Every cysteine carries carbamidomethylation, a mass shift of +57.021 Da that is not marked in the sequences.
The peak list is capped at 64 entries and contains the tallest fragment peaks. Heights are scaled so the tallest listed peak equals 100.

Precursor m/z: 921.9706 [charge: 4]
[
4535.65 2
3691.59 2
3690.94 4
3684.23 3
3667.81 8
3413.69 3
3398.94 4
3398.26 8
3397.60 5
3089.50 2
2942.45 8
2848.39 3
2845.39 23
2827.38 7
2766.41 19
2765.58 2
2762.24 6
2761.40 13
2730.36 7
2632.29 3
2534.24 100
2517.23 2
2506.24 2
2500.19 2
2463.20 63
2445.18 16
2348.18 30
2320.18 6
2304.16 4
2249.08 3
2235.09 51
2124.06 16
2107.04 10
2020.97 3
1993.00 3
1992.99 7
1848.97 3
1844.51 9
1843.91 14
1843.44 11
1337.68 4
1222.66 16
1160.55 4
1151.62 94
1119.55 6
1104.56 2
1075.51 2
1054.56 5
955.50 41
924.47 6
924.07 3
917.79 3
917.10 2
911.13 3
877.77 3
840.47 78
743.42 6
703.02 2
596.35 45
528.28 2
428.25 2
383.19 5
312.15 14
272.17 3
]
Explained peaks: 272.17 is y2, 596.35 is y5, 743.42 is y6, 840.47 is y7, 955.50 is y8, 1054.56 is y9, 1151.62 is y10, 1222.66 is y11, 1337.68 is y12, 1119.55 is y30+++, 428.25 is b4, 1993.00 is b18, 2107.04 is b19, 703.02 is b19+++, 2235.09 is b20, 2348.18 is b21, 2463.20 is b22, 2534.24 is b23, 877.77 is b24+++, 2730.36 is b25, 2845.39 is b26, 2942.45 is b27, 3089.50 is b28, 3413.69 is b31, 312.15 is b3-NH3, 2445.18 is b22-H2O, 2517.23 is b23-NH3, 2827.38 is b26-H2O, 2320.18 is a21, 2506.24 is a23, 383.19 is int(DAPV)
Putative peptide: TLNVNSLLHIVGHGDFQM[+15.9949]NQIDAPVDPFPLNPR
Est. probability: 0.90
Other possibilities: none
Modifications: oxidation on M18
Precursor mass error: +0.4 ppm
Explained intensity: 78%
Protein: Pre-rRNA-processing protein TSR1 homolog (Tsr1, Q5SWD9)
Residues: 282-314
Precursor neutral mass: 3683.853 Da
Residues whose order the peaks leave open: T1-N3, N5-M18, P29-N31, P32-R33

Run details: The sample was sourced from Mus musculus. Recorded for this sample: treatment: proximity-dependent biotinylation of Lima1 interactors; extract: anti-biotin antibody enrichment of biotinylated peptides. Digestion enzyme: trypsin. The peptides were measured on timsTOF Pro. Note that fragments of known charge are reported as if singly charged.